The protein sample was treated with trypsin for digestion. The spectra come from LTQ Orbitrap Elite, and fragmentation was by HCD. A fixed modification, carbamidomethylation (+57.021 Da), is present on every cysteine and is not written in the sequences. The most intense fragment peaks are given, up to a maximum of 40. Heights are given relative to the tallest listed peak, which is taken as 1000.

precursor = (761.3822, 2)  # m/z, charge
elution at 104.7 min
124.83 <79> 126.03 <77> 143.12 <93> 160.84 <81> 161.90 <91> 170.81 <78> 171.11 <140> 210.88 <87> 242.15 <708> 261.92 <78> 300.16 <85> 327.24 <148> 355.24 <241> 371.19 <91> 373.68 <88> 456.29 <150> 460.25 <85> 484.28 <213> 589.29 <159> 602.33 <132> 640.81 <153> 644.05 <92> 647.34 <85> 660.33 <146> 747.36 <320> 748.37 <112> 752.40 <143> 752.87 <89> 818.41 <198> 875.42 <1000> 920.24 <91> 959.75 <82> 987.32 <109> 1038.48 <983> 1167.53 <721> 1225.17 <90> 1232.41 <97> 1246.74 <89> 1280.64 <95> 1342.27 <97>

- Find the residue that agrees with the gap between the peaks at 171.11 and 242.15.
  The distance between the peaks is 71.04, which fits the residue mass of alanine (A), 71.04.

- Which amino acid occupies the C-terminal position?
  Arginine [R].

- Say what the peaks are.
  y9 at 875.42 | y10 at 1038.48 | y11 at 1167.53 | b3 at 242.15 | y7 at 747.36 | b4 at 355.24 | b5 at 484.28 | y8 at 818.41 | y5 at 589.29 | y12++ at 640.81 | a5 at 456.29 | a4 at 327.24 | y6 at 660.33 | b2 at 171.11 | y12 at 1280.64 | a2 at 143.12 | precursor-NH3++ at 752.87 | b6 at 647.34 | y4 at 460.25

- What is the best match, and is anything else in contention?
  {"GLALEYGASAEDVAR": "99%"}